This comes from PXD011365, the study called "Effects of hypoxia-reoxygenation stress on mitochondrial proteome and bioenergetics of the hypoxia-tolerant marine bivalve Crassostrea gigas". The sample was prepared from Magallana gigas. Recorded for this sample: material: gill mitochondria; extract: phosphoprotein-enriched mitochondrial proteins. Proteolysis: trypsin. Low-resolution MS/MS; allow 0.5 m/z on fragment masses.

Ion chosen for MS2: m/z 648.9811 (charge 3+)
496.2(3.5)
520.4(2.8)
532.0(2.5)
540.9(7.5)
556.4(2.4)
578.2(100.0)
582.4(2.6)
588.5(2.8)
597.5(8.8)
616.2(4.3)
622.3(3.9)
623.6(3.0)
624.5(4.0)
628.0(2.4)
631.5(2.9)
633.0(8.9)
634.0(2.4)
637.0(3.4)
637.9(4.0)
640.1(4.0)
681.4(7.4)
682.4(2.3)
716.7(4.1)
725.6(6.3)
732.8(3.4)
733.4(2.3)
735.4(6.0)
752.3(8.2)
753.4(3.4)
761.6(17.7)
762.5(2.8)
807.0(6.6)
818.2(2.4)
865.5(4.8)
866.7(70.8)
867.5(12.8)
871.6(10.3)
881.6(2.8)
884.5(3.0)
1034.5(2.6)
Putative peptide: QHDISAEEGLIANAYEGK, probability 0.90
PTMs: none
Formula: C83H129N23O31
Calculated monoisotopic mass: 1943.9225 Da
Intensity explained: 20%
Bond coverage: 6 of 17
Observed mass: 1943.921 Da
Annotation: 496.2 = y4 | 540.9 = b10 2+ | 597.5 = b11 2+ | 633.0 = b12 2+ | 681.4 = y6 | 682.4 = y6 isotope | 752.3 = y7 | 753.4 = y7 isotope | 807.0 = b15 2+ | 865.5 = y8 | 871.6 = b16 2+